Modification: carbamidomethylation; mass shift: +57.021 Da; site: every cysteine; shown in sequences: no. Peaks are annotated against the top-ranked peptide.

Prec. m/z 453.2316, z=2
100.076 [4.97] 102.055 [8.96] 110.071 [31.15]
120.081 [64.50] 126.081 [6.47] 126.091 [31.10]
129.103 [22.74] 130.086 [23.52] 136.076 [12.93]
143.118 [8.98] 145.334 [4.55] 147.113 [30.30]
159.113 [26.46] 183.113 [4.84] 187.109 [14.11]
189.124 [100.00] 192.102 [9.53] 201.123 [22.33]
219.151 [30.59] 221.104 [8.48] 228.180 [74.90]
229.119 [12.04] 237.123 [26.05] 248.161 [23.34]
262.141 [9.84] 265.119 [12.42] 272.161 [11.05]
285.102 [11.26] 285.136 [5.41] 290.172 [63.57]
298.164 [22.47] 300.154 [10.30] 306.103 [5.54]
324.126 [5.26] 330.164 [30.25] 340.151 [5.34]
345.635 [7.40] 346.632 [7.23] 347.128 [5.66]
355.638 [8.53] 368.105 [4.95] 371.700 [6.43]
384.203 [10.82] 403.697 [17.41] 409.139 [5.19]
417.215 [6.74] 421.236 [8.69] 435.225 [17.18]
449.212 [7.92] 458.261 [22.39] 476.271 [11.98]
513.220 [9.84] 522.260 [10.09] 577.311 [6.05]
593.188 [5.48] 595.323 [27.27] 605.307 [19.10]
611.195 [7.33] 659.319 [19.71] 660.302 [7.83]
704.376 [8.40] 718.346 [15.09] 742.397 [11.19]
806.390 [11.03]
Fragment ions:
110.071	immonium H
120.081	immonium F
129.103	y1-18
130.086	y1-17
147.113	y1
219.151	a2
262.141	y2
298.164	y5-64(2+)
330.164	y5(2+)
371.700	y6-64(2+)
384.203	b3
403.697	y6(2+)
421.236	prec-64(2+)
458.261	y4-64
522.260	y4
595.323	y5-64
659.319	y5
806.390	y6
Shortlist:
1. VFHM(+15.99)LDK | 0.98
Modified residues: oxidation on M4 | Bonds covered: 5 of 6 | Protein match: Parvalbumin alpha (PVALB, P20472) | Order not shown by the fragments: M4-L5

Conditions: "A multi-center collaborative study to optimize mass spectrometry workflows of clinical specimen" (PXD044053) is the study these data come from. Source organism: Homo sapiens. Protein digestion was performed with trypsin. Fragmentation was carried out by HCD.